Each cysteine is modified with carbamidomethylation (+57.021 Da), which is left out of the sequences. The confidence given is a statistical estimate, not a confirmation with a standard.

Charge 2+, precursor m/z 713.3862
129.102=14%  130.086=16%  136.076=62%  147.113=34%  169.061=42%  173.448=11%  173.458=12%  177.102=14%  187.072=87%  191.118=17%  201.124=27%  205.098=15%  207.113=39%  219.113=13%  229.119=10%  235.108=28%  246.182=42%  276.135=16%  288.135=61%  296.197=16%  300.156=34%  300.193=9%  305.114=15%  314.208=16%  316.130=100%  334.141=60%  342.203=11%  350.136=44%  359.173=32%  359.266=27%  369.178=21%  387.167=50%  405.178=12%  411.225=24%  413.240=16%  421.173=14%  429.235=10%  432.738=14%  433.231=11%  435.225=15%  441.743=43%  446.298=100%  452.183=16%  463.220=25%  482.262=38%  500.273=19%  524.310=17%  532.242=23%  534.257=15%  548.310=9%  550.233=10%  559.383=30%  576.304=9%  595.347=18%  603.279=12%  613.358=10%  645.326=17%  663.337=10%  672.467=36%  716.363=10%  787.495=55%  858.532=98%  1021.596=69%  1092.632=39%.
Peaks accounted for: y1 +K (147.113) | y2 +V (246.182) | y3 +L (359.266) | y4 +S (446.298) | y5 +I (559.383) | y6 +L (672.467) | y7 +D (787.495) | y8 +A (858.532) | y9 +Y (1021.596) | y10 +A (1092.632) | b2 +EG (187.072) | b3 +F (334.141) | b4 +A (405.178) | y1-H2O (129.102) | y1-NH3 (130.086) | b2-H2O (169.061) | b3-H2O (316.130) | b4-H2O (387.167) | b5-H2O (550.233) | int. GF-CO (177.102) | int. FA-CO (191.118) | int. IS (201.124) | int. GF (205.098) | int. AY-CO (207.113) | int. FA (219.113) | int. DL (229.119) | int. AY (235.108) | int. GFA (276.135) | int. LIS-H2O (296.197) | int. ADL (300.156) | int. SLV (300.193) | int. LIS (314.208) | int. DLI (342.203) | int. YAD (350.136) | int. ADLI (413.240) | int. AYAD (421.173) | int. DLIS (429.235) | int. YADL (463.220) | imm. Y (136.076)
ID: EGFAYADLISLVK
Confidence: 99%
Modified residues: none; Chemical formula: C67H104N14O20; Theoretical neutral mass: 1424.7551 Da; Residues whose order the peaks leave open: E1-G2

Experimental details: Taxon: Fusobacterium nucleatum subsp. nucleatum ATCC 23726. Experimental condition: strain: ATCC 23726; material: cells; genome: NZ_CP028109.1. The digest was prepared with trypsin. Note that the data were acquired on Orbitrap Fusion with HCD fragmentation.